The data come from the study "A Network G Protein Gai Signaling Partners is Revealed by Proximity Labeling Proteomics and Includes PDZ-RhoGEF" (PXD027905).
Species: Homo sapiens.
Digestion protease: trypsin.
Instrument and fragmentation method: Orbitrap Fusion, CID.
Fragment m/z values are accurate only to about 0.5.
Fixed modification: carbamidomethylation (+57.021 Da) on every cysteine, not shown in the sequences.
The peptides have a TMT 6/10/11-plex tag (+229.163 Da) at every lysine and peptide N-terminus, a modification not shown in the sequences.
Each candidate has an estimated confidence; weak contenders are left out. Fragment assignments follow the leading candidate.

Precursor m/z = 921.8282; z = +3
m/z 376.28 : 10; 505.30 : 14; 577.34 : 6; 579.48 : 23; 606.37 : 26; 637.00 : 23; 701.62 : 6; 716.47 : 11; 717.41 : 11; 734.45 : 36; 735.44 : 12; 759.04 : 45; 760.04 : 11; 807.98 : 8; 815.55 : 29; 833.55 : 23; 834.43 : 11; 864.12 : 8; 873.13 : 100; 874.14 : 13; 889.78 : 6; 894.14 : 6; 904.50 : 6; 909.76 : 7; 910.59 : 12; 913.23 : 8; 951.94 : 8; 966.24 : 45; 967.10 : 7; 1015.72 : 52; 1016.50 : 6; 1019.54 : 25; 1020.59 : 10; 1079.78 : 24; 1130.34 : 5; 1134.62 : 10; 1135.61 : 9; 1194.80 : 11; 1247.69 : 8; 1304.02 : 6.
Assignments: 376.28: y1 +K, 505.30: y2 +E, 606.37: y3 +T, 734.45: y4 +Q, 833.55: y5 +V, 1019.54: y6 +W, 1134.62: y7 +D, 1247.69: y8 +I, 716.47: b2 +KE, 579.48: b6(2+), 637.00: b7(2+) +D, 701.62: b8(2+) +E, 759.04: b9(2+) +D, 815.55: b10(2+) +I, 873.13: b11(2+) +D, 966.24: b12(2+) +W, 1015.72: b13(2+) +V, 1079.78: b14(2+) +Q, 1130.34: b15(2+) +T, 1194.80: b16(2+) +E, 717.41: y4-NH3, 910.59: b4-H2O, 864.12: b11-H2O(2+), 735.44: y4 iso1, 834.43: y5 iso1, 1020.59: y6 iso1, 1135.61: y7 iso1
Leading candidate: KELVNDDEDIDWVQTEK
Confidence in the match: 0.99
Next best: none found
Modifications: only the fixed ones
Formula: C113[13C]12H198N25[15N]3O41
Intensity explained: 86%
Backbone bonds with an ion: 12 of 16
Protein match: Protein kinase C iota type (PRKCI, P41743)
Position in protein: 287-303
Protein's organism: Homo sapiens